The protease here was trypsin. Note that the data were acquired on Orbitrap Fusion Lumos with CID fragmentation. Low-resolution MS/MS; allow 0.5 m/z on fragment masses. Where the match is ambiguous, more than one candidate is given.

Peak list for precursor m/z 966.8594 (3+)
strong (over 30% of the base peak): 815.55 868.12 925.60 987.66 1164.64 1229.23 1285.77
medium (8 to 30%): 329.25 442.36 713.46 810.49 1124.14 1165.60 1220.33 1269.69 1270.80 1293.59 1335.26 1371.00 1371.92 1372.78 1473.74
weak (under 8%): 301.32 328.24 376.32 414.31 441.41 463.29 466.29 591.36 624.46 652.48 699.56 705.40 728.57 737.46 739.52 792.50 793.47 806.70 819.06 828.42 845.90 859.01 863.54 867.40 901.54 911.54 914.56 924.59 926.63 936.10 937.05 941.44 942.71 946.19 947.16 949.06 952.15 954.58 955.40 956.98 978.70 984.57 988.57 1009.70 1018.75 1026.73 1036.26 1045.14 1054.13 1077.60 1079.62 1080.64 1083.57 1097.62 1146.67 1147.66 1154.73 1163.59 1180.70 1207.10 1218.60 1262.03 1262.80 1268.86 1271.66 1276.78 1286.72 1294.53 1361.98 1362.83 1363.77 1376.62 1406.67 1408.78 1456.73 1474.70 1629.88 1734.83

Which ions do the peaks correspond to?
y1+ +K[+229.1629] = 376.32 | y2+ +S = 463.29 | y3+ +Q = 591.36 | y4+ +N = 705.40 | y6+ +AS = 863.54 | y8+ +LT = 1077.60 | y9+ +S = 1164.64 | y11+ +PD = 1376.62 | y12+ +P = 1473.74 | y12++ = 737.46 | y13+ +R = 1629.88 | y13++ = 815.55 | y15++ +GD = 901.54 | y16++ +A = 937.05 | y17++ +T = 987.66 | y20++ +SAD = 1124.14 | y21++ +L = 1180.70 | y22++ +P = 1229.23 | y23++ +L = 1285.77 | b1+ +[+229.1629]-V = 329.25 | b2+ +L = 442.36 | b4+ +PL = 652.48 | b5+ +S = 739.52 | b7+ +AD = 925.60 | b11+ = 1269.69 | b12++ +R = 713.46 | b15+ +PPD = 1734.83 | b15++ = 868.12 | b16++ +S = 911.54 | b19++ +LTA = 1054.13 | b22++ +SNQ = 1218.60 | y9-H2O+ = 1146.67 | y22-H2O++ = 1220.33 | b12-NH3+ = 1408.78 | a1+ = 301.32 | b6+ or b14++ = 810.49 | b7+ M+1 = 926.63 | y9+ M+1 = 1165.60 | b11+ M+1 = 1270.80 | y12+ M+1 = 1474.70

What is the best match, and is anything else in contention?
[+229.1629]-VLPLSADTAGDRPPDSLTASNQSK[+229.1629]
ID confidence: very strong, 99%